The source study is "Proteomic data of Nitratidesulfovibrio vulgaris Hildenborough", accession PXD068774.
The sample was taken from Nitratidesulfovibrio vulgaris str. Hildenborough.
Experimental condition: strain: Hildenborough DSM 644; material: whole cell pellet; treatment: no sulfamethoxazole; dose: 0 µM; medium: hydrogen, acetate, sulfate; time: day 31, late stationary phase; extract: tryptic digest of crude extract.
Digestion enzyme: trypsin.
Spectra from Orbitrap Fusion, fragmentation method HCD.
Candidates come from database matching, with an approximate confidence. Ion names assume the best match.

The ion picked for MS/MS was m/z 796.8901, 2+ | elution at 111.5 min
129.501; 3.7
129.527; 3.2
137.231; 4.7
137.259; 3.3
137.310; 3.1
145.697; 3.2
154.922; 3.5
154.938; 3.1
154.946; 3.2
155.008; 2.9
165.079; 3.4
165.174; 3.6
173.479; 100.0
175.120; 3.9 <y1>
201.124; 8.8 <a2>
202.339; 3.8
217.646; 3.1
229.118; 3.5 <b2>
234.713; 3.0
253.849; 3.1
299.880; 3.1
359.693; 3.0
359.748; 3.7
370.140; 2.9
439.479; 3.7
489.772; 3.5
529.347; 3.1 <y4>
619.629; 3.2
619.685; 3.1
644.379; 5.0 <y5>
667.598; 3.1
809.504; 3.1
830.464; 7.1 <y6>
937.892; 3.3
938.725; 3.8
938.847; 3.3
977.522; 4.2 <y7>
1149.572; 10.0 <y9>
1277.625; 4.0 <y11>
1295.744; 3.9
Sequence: DLSGAGDFWDLLQR
Match confidence: high
Modifications: none | Theoretical neutral mass: 1591.7631 Da | Bonds covered: 8 of 13 | Protein match: RNA modification enzyme, MiaB-family (DVU_0897, Q72DN2) | Location: 225-238 | Species: Nitratidesulfovibrio vulgaris | Residues whose order the peaks leave open: D1-L2, G4-A5, G6-D7, L11-Q13